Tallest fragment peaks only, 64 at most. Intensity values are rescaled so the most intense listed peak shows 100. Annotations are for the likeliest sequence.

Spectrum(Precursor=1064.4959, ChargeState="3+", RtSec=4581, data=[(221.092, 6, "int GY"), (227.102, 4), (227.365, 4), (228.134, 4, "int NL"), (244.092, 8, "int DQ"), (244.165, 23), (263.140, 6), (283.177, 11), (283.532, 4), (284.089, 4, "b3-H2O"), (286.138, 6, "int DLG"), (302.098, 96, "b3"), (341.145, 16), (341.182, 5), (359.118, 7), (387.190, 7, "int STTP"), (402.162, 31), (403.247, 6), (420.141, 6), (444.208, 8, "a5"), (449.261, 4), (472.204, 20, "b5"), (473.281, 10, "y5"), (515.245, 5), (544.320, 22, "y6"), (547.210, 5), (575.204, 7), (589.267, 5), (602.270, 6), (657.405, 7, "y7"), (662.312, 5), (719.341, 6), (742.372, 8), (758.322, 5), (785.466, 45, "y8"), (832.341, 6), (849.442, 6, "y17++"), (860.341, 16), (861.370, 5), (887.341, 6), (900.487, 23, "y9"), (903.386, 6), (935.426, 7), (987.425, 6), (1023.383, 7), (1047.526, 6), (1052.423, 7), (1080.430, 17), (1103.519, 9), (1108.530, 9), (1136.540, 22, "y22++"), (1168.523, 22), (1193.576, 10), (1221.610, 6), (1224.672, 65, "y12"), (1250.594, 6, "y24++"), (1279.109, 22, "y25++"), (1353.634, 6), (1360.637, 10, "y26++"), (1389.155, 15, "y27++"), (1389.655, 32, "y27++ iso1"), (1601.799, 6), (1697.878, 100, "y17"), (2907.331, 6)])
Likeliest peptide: ADDLGYGDLGC[Carbamidomethyl]YGHPSSTTPNLDQLAAGGLR 0.90
Theoretical neutral mass: 3190.4626 Da
Protein: Arylsulfatase A (ARSA, P15289)
Residues: 28-58
Order not fixed by the main ion series: A1-D3, D8-L9, G10-H14, P15-T19, P20-L22, A27-R31

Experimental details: The material is from Homo sapiens. The sample: clinical group: rheumatoid arthritis; material: CD8+ T cells; method: LC-MS/MS Q Exactive. Fragmentation used: HCD.